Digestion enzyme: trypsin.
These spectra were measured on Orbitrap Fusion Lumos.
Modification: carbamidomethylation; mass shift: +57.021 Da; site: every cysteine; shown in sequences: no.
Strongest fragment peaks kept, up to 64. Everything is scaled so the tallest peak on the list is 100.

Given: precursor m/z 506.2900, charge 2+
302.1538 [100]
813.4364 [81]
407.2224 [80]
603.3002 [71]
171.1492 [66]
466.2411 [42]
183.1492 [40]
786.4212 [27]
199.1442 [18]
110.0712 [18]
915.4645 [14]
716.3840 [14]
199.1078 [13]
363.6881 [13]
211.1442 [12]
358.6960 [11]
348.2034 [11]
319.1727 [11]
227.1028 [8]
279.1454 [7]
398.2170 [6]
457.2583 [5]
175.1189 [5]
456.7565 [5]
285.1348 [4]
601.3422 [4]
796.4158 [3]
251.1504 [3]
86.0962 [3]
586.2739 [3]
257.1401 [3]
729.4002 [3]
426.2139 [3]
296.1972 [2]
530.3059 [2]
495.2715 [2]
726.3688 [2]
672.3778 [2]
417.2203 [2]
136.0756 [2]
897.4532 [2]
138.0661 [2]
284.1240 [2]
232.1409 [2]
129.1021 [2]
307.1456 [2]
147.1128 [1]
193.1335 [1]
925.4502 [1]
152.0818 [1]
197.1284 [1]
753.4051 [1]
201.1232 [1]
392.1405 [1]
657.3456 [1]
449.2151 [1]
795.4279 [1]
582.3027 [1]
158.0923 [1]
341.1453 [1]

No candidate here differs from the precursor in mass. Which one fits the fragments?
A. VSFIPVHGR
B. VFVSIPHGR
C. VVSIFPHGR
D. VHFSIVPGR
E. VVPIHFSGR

Answer: E

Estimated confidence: very strong
Peak identities:
175.1189 → y1 +R
232.1409 → y2 +G
319.1727 → y3 +S
466.2411 → y4 +F
603.3002 → y5 +H
302.1538 → y5²⁺
716.3840 → y6 +I
358.6960 → y6²⁺
813.4364 → y7 +P
407.2224 → y7²⁺
456.7565 → y8²⁺ +V
199.1442 → b2 +VV
296.1972 → b3 +P
158.0923 → y1-NH3
449.2151 → y4-NH3
586.2739 → y5-NH3
795.4279 → y7-H2O
796.4158 → y7-NH3
398.2170 → y7-H2O²⁺
171.1492 → a2
183.1492 → internal-PI-CO
197.1284 → internal-VP
211.1442 → internal-PI
251.1504 → internal-IH
257.1401 → internal-HF-CO
285.1348 → internal-HF
348.2034 → internal-PIH
495.2715 → internal-PIHF
582.3027 → internal-PIHFS
86.0962 → immonium L/I
110.0712 → immonium H
457.2583 → y8²⁺+i